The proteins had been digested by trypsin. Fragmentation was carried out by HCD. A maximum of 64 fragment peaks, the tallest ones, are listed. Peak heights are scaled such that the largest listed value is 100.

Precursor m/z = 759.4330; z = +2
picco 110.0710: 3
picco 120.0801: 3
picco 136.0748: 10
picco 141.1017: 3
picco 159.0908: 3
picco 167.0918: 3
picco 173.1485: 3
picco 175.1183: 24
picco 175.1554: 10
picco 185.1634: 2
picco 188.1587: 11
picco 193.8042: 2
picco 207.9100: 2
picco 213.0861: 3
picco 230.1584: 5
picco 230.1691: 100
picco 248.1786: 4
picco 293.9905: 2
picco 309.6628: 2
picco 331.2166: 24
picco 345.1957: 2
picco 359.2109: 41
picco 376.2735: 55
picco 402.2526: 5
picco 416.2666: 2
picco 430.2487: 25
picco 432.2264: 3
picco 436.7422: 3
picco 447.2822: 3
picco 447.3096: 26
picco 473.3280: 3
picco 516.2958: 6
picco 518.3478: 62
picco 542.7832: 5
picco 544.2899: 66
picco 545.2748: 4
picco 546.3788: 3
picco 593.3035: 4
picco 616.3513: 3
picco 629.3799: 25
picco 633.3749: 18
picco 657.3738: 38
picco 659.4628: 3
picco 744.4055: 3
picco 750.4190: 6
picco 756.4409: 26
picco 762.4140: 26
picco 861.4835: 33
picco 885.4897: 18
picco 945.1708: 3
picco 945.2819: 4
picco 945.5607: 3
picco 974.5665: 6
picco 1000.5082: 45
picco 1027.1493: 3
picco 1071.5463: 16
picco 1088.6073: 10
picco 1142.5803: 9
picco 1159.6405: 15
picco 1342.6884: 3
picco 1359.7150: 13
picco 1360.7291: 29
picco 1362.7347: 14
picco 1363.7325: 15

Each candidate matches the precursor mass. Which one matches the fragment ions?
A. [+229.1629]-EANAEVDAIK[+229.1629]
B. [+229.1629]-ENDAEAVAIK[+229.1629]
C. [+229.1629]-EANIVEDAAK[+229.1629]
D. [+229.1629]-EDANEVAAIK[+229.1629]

[+229.1629]-EANIVEDAAK[+229.1629], listed as C. The counts of b and y ions that match are 8 for A, 5 for B, 18 for C and 5 for D.

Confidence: 0.99
What each peak is:
- 376.2735: y1
- 447.3096: y2
- 518.3478: y3
- 633.3749: y4
- 762.4140: y5
- 861.4835: y6
- 974.5665: y7
- 1088.6073: y8
- 1159.6405: y9
- 359.2109: b1
- 430.2487: b2
- 544.2899: b3
- 657.3738: b4
- 756.4409: b5
- 885.4897: b6
- 1000.5082: b7
- 1071.5463: b8
- 1142.5803: b9
- 616.3513: y4-NH3
- 744.4055: y5-H2O
- 331.2166: a1
- 402.2526: a2
- 516.2958: a3
- 629.3799: a4
- 750.4190: parent-H2O++
- 230.1691: cleaved tag